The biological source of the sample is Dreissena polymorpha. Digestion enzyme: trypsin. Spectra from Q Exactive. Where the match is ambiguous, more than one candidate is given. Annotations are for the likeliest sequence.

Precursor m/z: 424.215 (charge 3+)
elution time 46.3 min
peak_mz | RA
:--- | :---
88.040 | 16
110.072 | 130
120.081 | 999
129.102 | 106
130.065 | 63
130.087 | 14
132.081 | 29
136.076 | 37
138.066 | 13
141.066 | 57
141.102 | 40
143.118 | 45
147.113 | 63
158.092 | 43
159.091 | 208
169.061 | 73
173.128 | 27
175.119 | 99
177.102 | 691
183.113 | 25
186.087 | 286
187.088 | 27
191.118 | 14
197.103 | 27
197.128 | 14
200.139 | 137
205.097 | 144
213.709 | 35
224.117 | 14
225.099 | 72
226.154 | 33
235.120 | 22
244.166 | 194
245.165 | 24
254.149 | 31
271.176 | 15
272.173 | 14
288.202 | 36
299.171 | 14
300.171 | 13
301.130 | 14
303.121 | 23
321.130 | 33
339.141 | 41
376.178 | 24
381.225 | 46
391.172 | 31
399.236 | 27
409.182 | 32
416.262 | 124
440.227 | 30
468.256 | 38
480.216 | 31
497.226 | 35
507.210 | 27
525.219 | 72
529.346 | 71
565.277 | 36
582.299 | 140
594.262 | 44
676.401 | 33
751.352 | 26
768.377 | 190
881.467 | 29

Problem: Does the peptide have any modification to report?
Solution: No, none to report.

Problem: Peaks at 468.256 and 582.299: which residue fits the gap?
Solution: The step is 114.043; asparagine (N) has residue mass 114.043 and matches it.

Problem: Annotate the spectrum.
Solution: y1 147.113, y2 244.166, y3 381.225, y3²⁺ 191.118, y4 468.256, y5 582.299, y6 768.377, y7 881.467, b2 205.097, y1-H2O 129.102, y1-NH3 130.087, y2-H2O 226.154, y5-NH3 565.277, y6-NH3 751.352, y6-NH3²⁺ 376.178, b2-H2O 187.088, a2 177.102, int. AN-CO 158.092, int. AN 186.087, int. SH-CO 197.103, int. SH 225.099, int. HP 235.120, int. IW-CO 272.173, int. ANI 299.171, int. IW 300.171, int. WN 301.130, int. NSH-H2O 321.130, int. NSH 339.141, int. WNSH 525.219, imm(H) 110.072, imm(F) 120.081, imm(W) 159.091

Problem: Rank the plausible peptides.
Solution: GFANIWNSHPK, 99%

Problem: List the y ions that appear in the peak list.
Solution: y1, y2, y3, y4, y5, y6 and y7.